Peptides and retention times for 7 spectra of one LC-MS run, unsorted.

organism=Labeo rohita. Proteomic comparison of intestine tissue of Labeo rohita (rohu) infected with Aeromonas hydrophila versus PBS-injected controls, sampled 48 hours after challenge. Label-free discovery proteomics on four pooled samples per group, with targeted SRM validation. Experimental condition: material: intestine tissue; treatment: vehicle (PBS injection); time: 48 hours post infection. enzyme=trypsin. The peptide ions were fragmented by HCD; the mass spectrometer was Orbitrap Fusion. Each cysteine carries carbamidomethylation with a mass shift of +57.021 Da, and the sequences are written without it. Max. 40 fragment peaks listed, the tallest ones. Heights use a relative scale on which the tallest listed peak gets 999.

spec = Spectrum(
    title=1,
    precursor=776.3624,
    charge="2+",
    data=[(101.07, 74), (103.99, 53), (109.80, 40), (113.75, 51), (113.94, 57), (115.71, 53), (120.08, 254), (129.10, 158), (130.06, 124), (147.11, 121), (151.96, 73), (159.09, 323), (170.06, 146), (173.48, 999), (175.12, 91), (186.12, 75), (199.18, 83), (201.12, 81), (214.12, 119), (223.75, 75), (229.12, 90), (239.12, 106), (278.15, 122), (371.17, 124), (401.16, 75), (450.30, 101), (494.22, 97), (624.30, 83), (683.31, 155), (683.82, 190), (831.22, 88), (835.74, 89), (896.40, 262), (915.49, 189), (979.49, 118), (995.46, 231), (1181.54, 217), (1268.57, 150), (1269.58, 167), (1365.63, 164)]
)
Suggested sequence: WPSWVDSSLSEMK
Probability: 0.99
Peak assignments: 147.11 [y1]; 278.15 [y2]; 494.22 [y4]; 896.40 [y8]; 995.46 [y9]; 1181.54 [y10]; 1268.57 [y11]; 1365.63 [y12]; 683.31 [y12²⁺]; 371.17 [b3]; 129.10 [y1-H2O]; 159.09 [imm W]; 683.82 [y12²⁺ 13C]
RT (min): 88.5

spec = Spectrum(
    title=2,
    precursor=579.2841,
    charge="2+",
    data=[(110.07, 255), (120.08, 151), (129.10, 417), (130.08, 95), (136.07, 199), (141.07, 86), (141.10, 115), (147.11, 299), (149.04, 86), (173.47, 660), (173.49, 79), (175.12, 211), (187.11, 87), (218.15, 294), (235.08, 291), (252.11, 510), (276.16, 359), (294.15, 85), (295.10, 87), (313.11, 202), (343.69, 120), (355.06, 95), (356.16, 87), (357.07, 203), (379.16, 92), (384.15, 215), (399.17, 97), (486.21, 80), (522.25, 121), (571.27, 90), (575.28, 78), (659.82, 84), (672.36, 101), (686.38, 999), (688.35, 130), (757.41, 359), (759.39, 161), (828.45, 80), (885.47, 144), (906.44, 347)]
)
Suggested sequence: NHFSPELDAK
Probability: 0.99
Peak assignments: 147.11 [y1]; 218.15 [y2]; 672.36 [y6]; 759.39 [y7]; 906.44 [y8]; 522.25 [y9²⁺]; 252.11 [b2]; 399.17 [b3]; 486.21 [b4]; 129.10 [y1-H2O]; 130.08 [y1-NH3]; 235.08 [b2-NH3]; 110.07 [imm H]; 120.08 [imm F]
RT (min): 34.0

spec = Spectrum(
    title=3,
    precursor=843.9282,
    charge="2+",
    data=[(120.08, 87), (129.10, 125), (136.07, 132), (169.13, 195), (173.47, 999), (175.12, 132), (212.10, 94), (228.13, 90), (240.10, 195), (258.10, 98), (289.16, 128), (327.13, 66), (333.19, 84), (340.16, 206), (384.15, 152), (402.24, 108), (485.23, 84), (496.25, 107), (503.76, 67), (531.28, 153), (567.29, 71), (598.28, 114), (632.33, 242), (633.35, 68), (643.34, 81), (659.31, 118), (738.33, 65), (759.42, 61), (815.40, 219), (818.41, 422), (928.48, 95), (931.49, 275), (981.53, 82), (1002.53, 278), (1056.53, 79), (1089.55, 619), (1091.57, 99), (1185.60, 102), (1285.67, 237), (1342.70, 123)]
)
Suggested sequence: [Acetyl]-ASGSGPVSALWTEINR
Probability: 0.99
Peak assignments: 175.12 [y1]; 289.16 [y2]; 402.24 [y3]; 531.28 [y4]; 632.33 [y5]; 818.41 [y6]; 931.49 [y7]; 1002.53 [y8]; 1089.55 [y9]; 1285.67 [y11]; 643.34 [y11²⁺]; 1342.70 [y12]; 258.10 [b3]; 598.28 [b7]; 240.10 [b3-H2O]; 327.13 [b4-H2O]; 384.15 [b5-H2O]; 738.33 [b9-H2O]; 228.13 [internal IN]
RT (min): 97.5

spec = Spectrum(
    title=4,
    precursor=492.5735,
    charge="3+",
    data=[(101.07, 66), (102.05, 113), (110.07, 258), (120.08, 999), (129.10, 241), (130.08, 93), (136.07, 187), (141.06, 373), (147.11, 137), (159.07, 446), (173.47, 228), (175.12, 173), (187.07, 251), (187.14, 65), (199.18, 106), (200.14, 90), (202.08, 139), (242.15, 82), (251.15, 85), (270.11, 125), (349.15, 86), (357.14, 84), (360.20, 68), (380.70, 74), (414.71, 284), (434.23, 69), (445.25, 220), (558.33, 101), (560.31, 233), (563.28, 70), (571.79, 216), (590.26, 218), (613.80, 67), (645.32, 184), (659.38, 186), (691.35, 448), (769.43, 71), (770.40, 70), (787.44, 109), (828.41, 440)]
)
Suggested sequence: GEFSNIHMTVNAR
Probability: 0.99
Peak assignments: 175.12 [y1]; 360.20 [y3]; 560.31 [y5]; 691.35 [y6]; 828.41 [y7]; 414.71 [y7²⁺]; 571.79 [y10²⁺]; 645.32 [y11²⁺]; 187.07 [b2]; 159.07 [a2]; 202.08 [internal SN]; 251.15 [internal IH]; 349.15 [internal FSN]; 102.05 [imm E]; 110.07 [imm H]; 120.08 [imm F]
RT (min): 48.0

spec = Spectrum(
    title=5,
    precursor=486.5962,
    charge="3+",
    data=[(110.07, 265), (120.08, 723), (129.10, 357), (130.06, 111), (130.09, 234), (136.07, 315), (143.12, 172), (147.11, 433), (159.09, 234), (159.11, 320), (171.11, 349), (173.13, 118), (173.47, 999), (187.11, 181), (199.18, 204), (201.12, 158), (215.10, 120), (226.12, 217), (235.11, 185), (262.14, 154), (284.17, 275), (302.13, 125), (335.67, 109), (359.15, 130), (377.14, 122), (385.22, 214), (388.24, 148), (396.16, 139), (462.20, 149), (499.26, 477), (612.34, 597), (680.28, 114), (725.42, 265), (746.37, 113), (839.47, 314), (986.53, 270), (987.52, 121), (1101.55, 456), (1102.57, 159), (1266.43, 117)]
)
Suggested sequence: LGSVDFNLLNTHK
Probability: 0.99
Peak assignments: 147.11 [y1]; 284.17 [y2]; 385.22 [y3]; 499.26 [y4]; 612.34 [y5]; 725.42 [y6]; 839.47 [y7]; 986.53 [y8]; 171.11 [b2]; 129.10 [y1-H2O]; 130.09 [y1-NH3]; 143.12 [a2]; 159.11 [internal SV-CO]; 187.11 [internal SV]; 215.10 [internal VD]; 302.13 [internal SVD]; 377.14 [internal DFN]; 110.07 [imm H]; 120.08 [imm F]
RT (min): 65.5

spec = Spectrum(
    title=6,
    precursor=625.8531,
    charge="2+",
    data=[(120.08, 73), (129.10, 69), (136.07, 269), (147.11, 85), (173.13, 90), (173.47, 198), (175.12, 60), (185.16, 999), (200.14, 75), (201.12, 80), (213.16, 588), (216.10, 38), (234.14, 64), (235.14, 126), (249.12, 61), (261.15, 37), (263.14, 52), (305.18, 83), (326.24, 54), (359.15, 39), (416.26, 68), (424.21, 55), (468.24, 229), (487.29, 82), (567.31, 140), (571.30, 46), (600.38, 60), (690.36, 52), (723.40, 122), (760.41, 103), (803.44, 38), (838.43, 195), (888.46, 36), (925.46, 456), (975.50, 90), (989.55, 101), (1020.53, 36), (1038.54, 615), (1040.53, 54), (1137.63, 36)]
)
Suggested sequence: LVLSDGVVYASK
Probability: 0.99
Peak assignments: 147.11 [y1]; 234.14 [y2]; 305.18 [y3]; 468.24 [y4]; 567.31 [y5]; 723.40 [y7]; 838.43 [y8]; 925.46 [y9]; 1038.54 [y10]; 213.16 [b2]; 326.24 [b3]; 129.10 [y1-H2O]; 1020.53 [y10-H2O]; 185.16 [a2]; 173.13 [internal LS-CO]; 201.12 [internal LS]; 235.14 [internal VY-CO]; 263.14 [internal VY]; 359.15 [internal SDGV]; 136.07 [imm Y]
RT (min): 60.5

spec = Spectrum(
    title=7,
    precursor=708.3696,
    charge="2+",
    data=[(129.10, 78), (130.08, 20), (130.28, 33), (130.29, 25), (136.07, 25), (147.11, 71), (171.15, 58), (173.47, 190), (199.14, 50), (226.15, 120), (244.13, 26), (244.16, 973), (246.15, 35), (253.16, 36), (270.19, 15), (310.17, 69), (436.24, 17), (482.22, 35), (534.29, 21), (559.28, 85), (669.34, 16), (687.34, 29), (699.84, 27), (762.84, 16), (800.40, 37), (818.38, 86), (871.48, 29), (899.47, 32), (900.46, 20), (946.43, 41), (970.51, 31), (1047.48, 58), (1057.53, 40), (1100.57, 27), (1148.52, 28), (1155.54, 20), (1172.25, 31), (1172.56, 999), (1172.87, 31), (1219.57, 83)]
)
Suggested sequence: LRLECQVASDPK
Probability: 0.99
Peak assignments: 147.11 [y1]; 244.16 [y2]; 270.19 [b2]; 800.40 [b6]; 899.47 [b7]; 970.51 [b8]; 1057.53 [b9]; 1172.56 [b10]; 129.10 [y1-H2O]; 130.08 [y1-NH3]; 226.15 [y2-H2O]; 253.16 [b2-NH3]; 1155.54 [b10-NH3]; 871.48 [a7]; 699.84 [parent-NH3²⁺]
RT (min): 36.9